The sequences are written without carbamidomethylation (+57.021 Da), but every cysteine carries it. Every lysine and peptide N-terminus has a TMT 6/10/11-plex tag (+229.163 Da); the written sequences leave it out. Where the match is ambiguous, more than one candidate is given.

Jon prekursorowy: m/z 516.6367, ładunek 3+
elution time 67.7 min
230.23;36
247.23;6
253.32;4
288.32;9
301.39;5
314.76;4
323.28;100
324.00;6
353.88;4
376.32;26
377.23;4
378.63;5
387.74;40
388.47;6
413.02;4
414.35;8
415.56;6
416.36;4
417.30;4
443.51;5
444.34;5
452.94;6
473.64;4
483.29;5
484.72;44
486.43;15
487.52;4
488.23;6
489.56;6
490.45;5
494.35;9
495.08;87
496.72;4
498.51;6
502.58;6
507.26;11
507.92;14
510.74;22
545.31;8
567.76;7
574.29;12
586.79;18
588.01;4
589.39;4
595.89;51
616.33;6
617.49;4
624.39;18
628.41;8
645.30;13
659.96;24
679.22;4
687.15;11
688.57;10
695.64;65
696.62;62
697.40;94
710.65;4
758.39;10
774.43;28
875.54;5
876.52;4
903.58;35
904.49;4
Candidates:
  AICAEELRK	0.99
Modified residues: only the fixed ones
Precursor error: -1.6 ppm
Backbone bonds with an ion: 5 of 8
Species: Paratrimastix pyriformis
Measured neutral mass: 1546.888 Da
Explained peaks:
b4 2+	323.28
y4 2+ or b5 2+	387.74
y5	903.58
b5 or y4	774.43
y1	376.32
parent-H2O 3+	510.74
b8 2+	586.79
y8 2+	624.39
b4 or y3	645.30
b3	574.29
b2	414.35
y1 13C	377.23
y5 13C	904.49

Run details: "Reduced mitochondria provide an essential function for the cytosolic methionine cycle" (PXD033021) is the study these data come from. Species of origin: Paratrimastix pyriformis. Recorded for this sample: material: cells; tmt channels: differential centrifugation subcellular fractions (LOPIT). Proteins were cut into peptides with trypsin. The peptide ions were fragmented by CID; the mass spectrometer was Orbitrap Fusion. Fragment tolerance: 0.5 m/z.